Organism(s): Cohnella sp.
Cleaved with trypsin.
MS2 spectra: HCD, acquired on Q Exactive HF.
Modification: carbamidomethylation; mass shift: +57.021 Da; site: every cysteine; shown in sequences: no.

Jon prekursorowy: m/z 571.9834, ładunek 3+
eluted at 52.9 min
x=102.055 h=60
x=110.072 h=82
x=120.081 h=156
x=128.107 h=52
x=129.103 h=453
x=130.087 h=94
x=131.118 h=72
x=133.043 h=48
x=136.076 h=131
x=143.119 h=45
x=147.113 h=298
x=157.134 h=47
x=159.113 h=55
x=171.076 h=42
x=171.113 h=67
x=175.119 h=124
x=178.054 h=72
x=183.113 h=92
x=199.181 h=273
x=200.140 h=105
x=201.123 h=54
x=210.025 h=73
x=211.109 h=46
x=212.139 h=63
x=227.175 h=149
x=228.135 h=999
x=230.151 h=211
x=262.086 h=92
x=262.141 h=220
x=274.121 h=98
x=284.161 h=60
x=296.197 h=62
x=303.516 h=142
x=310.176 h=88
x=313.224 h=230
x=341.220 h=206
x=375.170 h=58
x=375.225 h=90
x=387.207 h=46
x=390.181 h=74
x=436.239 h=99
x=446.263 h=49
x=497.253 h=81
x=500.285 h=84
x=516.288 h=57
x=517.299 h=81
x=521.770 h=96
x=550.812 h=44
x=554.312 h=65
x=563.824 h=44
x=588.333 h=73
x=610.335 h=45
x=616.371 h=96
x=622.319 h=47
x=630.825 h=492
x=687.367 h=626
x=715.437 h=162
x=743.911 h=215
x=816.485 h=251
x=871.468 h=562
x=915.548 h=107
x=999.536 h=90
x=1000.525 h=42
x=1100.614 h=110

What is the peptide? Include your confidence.
* GGLILCTKPWAAAIDK - 99%

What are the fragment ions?
y1 = 147.113, y2 = 262.141, y3 = 375.225, y4 = 446.263, y5 = 517.299, y6 = 588.333, y8 = 871.468, y8^2 = 436.239, y9^2 = 500.285, y10 = 1100.614, y10^2 = 550.812, y11^2 = 630.825, y12^2 = 687.367, y13^2 = 743.911, b3 = 228.135, b4 = 341.220, y1-H2O = 129.103, y1-NH3 = 130.087, y11-NH3^2 = 622.319, a3 = 200.140, a4 = 313.224, GL-CO internal = 143.119, GL internal = 171.113, LI-CO internal = 199.181, TK-H2O internal = 212.139, LI internal = 227.175, TK internal = 230.151, CT internal = 262.086, LC internal = 274.121, LCT internal = 375.170, ILC internal = 387.207, CTK internal = 390.181, PWAAA internal = 497.253, PWAAAI internal = 610.335, immonium C(cam) = 133.043